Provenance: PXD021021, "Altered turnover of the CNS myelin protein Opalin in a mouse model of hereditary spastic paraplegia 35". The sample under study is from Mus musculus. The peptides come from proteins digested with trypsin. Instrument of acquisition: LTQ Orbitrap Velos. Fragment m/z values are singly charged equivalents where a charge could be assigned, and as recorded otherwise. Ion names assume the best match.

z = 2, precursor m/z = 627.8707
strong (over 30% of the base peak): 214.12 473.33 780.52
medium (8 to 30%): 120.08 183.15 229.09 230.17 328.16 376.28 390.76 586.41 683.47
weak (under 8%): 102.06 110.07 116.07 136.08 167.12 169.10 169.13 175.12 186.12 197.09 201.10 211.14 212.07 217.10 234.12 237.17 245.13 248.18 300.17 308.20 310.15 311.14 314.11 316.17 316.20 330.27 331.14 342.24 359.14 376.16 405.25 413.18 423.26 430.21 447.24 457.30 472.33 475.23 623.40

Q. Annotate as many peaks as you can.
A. 120.08 imm(F); 183.15 int(PL-CO); 186.12 a2; 197.09 b2-NH3; 201.10 int(NN-CO); 211.14 int(PL); 214.12 b2; 229.09 int(NN); 230.17 whole tag; 245.13 int(FP); 300.17 a3; 308.20 int(PPL); 310.15 b3-H2O; 311.14 b3-NH3; 328.16 b3; 342.24 y4 2+; 376.28 y1; 390.76 y5 2+; 405.25 int(PPLP); 473.33 y2; 475.23 b4; 586.41 y3; 683.47 y4; 780.52 y5

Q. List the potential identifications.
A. VNNFPPLPK[TMT6plex] (probable, 90%)

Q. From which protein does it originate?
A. Secretory carrier-associated membrane protein 5 (Scamp5, Q9JKD3), residues 5 to 13.